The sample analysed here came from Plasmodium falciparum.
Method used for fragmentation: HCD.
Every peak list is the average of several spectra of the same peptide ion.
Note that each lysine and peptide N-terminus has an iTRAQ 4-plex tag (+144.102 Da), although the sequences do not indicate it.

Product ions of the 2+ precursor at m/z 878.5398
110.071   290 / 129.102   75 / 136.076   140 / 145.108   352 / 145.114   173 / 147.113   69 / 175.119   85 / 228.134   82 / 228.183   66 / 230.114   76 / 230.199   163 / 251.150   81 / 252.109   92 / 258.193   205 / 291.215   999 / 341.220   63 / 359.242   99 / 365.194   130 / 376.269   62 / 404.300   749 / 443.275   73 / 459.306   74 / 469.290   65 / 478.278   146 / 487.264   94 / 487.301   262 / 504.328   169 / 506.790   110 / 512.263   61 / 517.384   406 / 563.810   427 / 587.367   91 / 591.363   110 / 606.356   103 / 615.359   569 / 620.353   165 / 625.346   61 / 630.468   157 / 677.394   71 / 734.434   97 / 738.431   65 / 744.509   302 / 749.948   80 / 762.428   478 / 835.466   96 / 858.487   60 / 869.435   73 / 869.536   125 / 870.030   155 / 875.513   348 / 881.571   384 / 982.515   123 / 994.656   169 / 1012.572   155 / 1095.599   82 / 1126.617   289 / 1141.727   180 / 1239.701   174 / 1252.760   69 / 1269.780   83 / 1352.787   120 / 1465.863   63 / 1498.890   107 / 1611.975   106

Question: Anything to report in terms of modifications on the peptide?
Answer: The answer is no.

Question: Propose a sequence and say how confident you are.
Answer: ITQQFLHNIIIK
Estimated confidence: 99%

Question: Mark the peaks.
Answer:
m/z 110.071: immonium H
m/z 145.108: cleaved tag
m/z 228.134: internal NI
m/z 230.114: internal TQ
m/z 230.199: a1
m/z 251.150: internal LH
m/z 252.109: internal HN
m/z 258.193: b1
m/z 291.215: y1
m/z 341.220: internal NII
m/z 359.242: b2
m/z 365.194: internal LHN
m/z 404.300: y2
m/z 459.306: a3
m/z 469.290: b3-H2O
m/z 478.278: internal LHNI
m/z 487.301: b3
m/z 506.790: b7^2
m/z 512.263: internal FLHN
m/z 517.384: y3
m/z 563.810: b8^2
m/z 587.367: a4
m/z 615.359: b4
m/z 620.353: b9^2
m/z 630.468: y4
m/z 734.434: a5
m/z 744.509: y5
m/z 749.948: y11^2
m/z 762.428: b5
m/z 858.487: b6-NH3
m/z 869.536: prec-H2O^2
m/z 870.030: prec-NH3^2
m/z 875.513: b6
m/z 881.571: y6
m/z 994.656: y7
m/z 1012.572: b7
m/z 1126.617: b8
m/z 1141.727: y8
m/z 1239.701: b9
m/z 1252.760: y9-NH3
m/z 1269.780: y9
m/z 1352.787: b10
m/z 1465.863: b11
m/z 1498.890: y11

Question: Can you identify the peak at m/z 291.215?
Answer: That's y1 at m/z 291.215, in other words the last residue (K), charge 1+.

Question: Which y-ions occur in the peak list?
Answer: y1, y2, y3, y4, y5, y6, y7, y8, y9 and y11.